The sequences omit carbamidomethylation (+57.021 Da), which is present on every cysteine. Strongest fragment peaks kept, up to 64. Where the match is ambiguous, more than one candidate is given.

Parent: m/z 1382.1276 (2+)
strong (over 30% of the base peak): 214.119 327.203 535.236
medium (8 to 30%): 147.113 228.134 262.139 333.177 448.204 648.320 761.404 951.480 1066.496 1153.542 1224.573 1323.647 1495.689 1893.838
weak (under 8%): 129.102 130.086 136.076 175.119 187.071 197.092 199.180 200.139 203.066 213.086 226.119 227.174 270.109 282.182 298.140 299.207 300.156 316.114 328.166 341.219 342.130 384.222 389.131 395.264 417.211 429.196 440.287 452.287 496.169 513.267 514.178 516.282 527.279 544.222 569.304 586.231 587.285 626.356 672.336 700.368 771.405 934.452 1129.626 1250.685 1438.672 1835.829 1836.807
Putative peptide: VNIIGEEDGPDEGDVASDW[Trp->Kynurenin]LISDADK (45%); VNIIGEEDGPDEGDVASDW[Trp->Kynurenin]IISDADK (45%)
The I/L forms fit the peaks equally well.
Neutral mass: 2762.241 Da
Assigned peaks for the first candidate: y1 = 147.11; y2 = 262.14; y3 = 333.18; y4 = 448.20; y5 = 535.24; y6 = 648.32; y7 = 761.40; y8 = 951.48; y9 = 1066.50; y10 = 1153.54; y11 = 1224.57; y12 = 1323.65; y13 = 1438.67; y14 = 1495.69; y17 = 1836.81; y18 = 1893.84; b2 = 214.12; b3 = 327.20; b4 = 440.29; b6 = 626.36; y1-H2O = 129.10; y1-NH3 = 130.09; y8-NH3 = 934.45; b2-NH3 = 197.09; a3 = 299.21; int(GE) = 187.07; int(II-CO) = 199.18; int(NI-CO) = 200.14; int(SD) = 203.07; int(PD) = 213.09; int(II) = 227.17; int(NI) = 228.13; int(DGP) = 270.11; int(IGE) = 300.16; int(GEE) = 316.11; int(NII) = 341.22; int(PDE) = 342.13; int(SDAD) = 389.13; int(IGEE) = 429.20; int(PDEGD) = 514.18

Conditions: Organisms in this study: Spodoptera frugiperda and Trichoplusia ni. The sample: strain: Sf21; material: cells; extract: tryptic peptides, high pH reversed-phase prefractionated; method: MaxQuant Andromeda peak list, HCD FTMS. Protease: trypsin. Peaks come from MaxQuant's processed lists, in which most multiply charged fragments are given as 1+.